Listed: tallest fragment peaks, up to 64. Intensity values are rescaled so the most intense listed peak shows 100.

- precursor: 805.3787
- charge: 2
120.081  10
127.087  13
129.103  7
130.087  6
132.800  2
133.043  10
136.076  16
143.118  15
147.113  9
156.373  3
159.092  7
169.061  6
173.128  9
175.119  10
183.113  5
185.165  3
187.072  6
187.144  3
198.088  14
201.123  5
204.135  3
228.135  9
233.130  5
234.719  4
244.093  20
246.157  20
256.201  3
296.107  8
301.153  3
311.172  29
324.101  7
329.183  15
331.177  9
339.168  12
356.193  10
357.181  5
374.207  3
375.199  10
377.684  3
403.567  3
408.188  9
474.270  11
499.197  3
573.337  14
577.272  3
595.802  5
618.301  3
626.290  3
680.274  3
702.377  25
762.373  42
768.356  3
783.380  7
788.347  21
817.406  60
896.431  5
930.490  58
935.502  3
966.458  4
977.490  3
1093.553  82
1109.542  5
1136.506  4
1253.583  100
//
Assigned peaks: y1 at 175.119, y2 at 246.157, y3 at 375.199, y4 at 474.270, y5 at 573.337, y6 at 702.377, y7 at 817.406, y8 at 930.490, y9 at 1093.553, y10 at 1253.583, b2 at 187.072, b3 at 244.093, b4 at 357.181, b6 at 680.274, b10 at 1136.506, b2-H2O at 169.061, b4-H2O at 339.168, b5-H2O at 499.197, a4 at 329.183, GGI internal at 228.135, C(+57.02)Y-CO internal at 296.107, C(+57.02)Y internal at 324.101, C(cam) immonium at 133.043, Y immonium at 136.076
Interpretation: EGGIC(+57.02)YLDEVVEAR
Conf.: secure, 99%
Mods: carbamidomethylation on C5
Molecular formula: C68H108N18O25S
Calculated monoisotopic mass: 1608.7454 Da
Backbone bonds with an ion: 12 of 13
Species: Pseudomonas aeruginosa
Observed mass: 1608.743 Da

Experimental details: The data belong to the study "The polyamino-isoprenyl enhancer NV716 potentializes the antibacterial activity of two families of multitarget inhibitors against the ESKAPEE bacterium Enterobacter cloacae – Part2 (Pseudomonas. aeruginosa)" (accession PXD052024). organism=Pseudomonas aeruginosa BWHPSA046. Conditions of this sample: strain: PAO1; material: total cell lysate; extract: streptavidin enrichment of desthiobiotin-clicked proteins. Digestion enzyme: trypsin. Source instrument: Q Exactive Plus. Multiply charged fragments may be listed at their singly charged m/z, since the data were charge-deconvoluted.